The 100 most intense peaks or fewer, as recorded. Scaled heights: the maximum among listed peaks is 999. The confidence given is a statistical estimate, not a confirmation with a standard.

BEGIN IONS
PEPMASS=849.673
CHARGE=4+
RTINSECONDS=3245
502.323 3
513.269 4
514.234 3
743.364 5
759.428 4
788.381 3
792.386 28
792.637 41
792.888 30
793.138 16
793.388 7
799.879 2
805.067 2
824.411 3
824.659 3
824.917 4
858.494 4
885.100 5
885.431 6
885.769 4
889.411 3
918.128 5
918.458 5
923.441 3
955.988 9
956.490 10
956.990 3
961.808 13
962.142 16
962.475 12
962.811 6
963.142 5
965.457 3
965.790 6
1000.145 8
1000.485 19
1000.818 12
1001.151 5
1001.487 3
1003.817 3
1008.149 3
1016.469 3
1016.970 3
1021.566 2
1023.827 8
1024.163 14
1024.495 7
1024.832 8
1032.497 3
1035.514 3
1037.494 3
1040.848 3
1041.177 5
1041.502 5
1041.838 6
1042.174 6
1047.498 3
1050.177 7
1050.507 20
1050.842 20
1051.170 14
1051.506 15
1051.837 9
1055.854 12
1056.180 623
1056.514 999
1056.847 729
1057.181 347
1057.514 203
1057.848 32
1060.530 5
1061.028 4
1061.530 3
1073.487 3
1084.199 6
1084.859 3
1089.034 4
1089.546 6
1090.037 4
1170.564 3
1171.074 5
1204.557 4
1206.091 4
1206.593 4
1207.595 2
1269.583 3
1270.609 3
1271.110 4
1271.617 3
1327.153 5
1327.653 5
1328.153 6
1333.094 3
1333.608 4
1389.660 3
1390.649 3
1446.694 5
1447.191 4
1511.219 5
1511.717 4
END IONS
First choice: no confident match

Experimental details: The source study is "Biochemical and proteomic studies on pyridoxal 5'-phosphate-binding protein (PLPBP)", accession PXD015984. Taxon: Homo sapiens. Recorded for this sample: treatment: DSSO cross-linking. The enzyme used for digestion was trypsin. Fragmentation: CID; instrument: Orbitrap Fusion ETD.